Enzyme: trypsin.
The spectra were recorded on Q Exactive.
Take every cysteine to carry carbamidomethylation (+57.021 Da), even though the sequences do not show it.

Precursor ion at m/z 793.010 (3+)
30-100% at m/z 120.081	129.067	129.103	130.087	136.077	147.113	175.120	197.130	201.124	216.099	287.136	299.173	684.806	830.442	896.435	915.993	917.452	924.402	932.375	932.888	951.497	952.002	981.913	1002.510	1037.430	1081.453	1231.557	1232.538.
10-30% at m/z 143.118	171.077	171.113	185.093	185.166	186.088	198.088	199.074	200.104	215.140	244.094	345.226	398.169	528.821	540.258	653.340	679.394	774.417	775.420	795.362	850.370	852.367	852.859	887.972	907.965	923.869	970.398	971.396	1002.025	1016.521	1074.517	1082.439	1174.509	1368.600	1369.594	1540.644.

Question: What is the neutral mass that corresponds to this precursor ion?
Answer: Using (m/z − 1.00728) × 3, the mass is 2376.008 Da.

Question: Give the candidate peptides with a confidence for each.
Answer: TNAQVCYGDHGYDNELFSMR
Assignment confidence: confident

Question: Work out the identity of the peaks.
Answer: 120.081 F immonium, 136.077 Y immonium, 175.120 y1, 186.088 internal-NA, 198.088 b2-H2O, 199.074 b2-NH3, 200.104 internal-AQ, 216.099 b2, 244.094 internal-NE, 287.136 b3, 299.173 internal-AQV, 398.169 b4-NH3, 540.258 y4, 653.340 y5, 684.806 y11++, 852.367 y14++, 896.435 y7, 923.869 y15-NH3++, 932.375 y15++, 981.913 y16++, 1037.430 y17-NH3++, 1081.453 y18++, 1174.509 y9, 1231.557 y10, 1368.600 y11, 1369.594 y11 M+1, 1540.644 y13

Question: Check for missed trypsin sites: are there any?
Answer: No missed sites.

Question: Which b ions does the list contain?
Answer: b2 and b3.